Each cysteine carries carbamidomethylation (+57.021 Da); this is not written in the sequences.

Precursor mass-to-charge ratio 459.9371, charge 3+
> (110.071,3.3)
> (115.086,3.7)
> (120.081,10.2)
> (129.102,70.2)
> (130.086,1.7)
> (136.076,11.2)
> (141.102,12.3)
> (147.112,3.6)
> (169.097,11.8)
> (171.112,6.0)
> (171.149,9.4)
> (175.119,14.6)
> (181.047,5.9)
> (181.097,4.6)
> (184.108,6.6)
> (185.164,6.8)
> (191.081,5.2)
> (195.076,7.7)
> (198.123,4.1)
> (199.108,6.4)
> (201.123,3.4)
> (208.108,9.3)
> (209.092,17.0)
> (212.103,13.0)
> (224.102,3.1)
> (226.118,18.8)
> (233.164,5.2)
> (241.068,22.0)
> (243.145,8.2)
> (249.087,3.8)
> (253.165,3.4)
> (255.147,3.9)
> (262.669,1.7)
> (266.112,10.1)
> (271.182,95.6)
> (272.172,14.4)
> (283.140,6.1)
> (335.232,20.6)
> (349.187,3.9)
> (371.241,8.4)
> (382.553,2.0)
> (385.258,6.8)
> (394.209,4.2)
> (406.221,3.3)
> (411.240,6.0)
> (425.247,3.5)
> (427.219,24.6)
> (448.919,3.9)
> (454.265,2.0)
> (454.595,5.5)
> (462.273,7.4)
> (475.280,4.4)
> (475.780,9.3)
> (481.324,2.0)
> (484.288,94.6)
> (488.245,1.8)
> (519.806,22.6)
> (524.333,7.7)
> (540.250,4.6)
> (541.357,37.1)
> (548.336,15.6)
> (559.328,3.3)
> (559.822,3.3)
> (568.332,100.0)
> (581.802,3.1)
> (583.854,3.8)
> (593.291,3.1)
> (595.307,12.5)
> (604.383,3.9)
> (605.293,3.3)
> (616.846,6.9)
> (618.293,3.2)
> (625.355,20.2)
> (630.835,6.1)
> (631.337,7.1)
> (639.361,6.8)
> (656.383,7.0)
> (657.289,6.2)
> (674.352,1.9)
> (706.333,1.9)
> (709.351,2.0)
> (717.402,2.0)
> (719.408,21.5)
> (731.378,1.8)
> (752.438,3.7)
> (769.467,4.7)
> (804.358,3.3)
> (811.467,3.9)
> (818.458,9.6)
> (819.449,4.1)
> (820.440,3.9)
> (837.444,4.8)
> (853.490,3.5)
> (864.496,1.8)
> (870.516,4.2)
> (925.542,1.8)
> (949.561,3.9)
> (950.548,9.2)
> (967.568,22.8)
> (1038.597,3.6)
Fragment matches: 175.119 [y1], 272.172 [y2], 541.357 [y4], 271.182 [y4^2], 656.383 [y5], 769.467 [y6], 870.516 [y7], 967.568 [y8], 484.288 [y8^2], 1038.597 [y9], 519.806 [y9^2], 568.332 [y10^2], 625.355 [y11^2], 243.145 [b2], 411.240 [b4], 837.444 [b8], 255.147 [y2-NH3], 524.333 [y4-NH3], 262.669 [y4-NH3^2], 639.361 [y5-NH3], 752.438 [y6-NH3], 853.490 [y7-NH3], 949.561 [y8-H2O], 475.280 [y8-H2O^2], 475.780 [y8-NH3^2], 559.328 [y10-H2O^2], 559.822 [y10-NH3^2], 616.846 [y11-NH3^2], 226.118 [b2-NH3], 394.209 [b4-NH3], 454.265 [parent-NH3^3], 141.102 [int PA-CO], 169.097 [int PA], 171.112 [int PT-CO], 181.097 [int PT-H2O], 184.108 [int NP-CO], 199.108 [int PT], 212.103 [int NP], 283.140 [int NPA], 427.219 [int PTID], 595.307 [int PAPTID]
Rank 1: KNPAPTIDIRPR (near certain)
Mods: none; Formula: C60H104N20O17; Theoretical neutral mass: 1376.7888 Da; Share of listed intensity explained: 61%; Bonds covered: 10 of 11; Precursor neutral mass: 1376.789 Da; Order not fixed by the main ion series: I9-R10

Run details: In terms of species, the sample is from Homo sapiens. The fragmentation method was HCD.